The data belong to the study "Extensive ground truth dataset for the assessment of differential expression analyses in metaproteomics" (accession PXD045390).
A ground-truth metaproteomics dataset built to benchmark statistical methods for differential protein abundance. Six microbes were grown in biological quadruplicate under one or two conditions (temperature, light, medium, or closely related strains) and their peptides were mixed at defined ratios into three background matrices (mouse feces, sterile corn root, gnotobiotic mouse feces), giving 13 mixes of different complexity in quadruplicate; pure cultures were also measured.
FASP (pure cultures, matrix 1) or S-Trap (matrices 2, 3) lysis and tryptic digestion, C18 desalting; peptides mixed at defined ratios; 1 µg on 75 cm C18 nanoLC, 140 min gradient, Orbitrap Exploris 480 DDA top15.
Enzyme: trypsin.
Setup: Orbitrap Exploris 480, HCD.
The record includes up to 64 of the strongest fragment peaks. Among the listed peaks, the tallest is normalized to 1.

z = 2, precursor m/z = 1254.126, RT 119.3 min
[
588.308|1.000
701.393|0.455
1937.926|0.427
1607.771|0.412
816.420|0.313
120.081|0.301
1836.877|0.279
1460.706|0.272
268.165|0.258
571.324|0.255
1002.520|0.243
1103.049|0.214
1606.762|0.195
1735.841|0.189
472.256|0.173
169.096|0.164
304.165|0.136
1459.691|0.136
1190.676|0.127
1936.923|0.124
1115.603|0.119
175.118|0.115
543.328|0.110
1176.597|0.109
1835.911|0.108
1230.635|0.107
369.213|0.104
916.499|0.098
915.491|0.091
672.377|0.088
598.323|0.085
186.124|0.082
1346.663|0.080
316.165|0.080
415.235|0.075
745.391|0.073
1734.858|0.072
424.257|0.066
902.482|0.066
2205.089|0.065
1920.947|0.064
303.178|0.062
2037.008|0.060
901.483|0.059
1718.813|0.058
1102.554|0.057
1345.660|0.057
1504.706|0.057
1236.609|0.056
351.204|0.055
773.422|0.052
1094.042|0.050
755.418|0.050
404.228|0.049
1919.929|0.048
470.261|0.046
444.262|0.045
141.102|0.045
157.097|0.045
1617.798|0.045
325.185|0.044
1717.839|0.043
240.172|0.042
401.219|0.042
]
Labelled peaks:
175.12	y1 +R
303.18	y2 +Q
404.23	y3 +T
588.31	y5 +PS
701.39	y6 +L
816.42	y7 +D
915.49	y8 +V
1002.52	y9 +S
1115.60	y10 +L
1230.64	y11 +D
1345.66	y12 +D
1459.69	y13 +N
1606.76	y14 +F
1734.86	y15 +Q
1936.92	y17 +TT
1102.55	y20++ +PAV
157.10	b2 +GV
304.17	b3 +F
401.22	b4 +P
472.26	b5 +A
571.32	b6 +V
672.38	b7 +T
773.42	b8 +T
901.48	b9 +Q
1919.93	b18
2205.09	b21 +PST
1094.04	y20-NH3++
755.42	b8-H2O
444.26	a5
543.33	a6
141.10	PA-CO internal
169.10	PA internal
268.17	PAV internal
316.17	FPA internal
369.21	PAVT internal
415.24	VFPA internal
470.26	PAVTT internal
598.32	PAVTTQ internal
120.08	F immonium
902.48	b9 isotope
916.50	y8 isotope
1346.66	y12 isotope
1920.95	b18 isotope
Putative peptide: GVFPAVTTQFNDDLSVDLPSTQR (firm)
Molecular formula: C110H171N29O38
Theoretical neutral mass: 2506.2340 Da
Cleavages seen: 20 of 22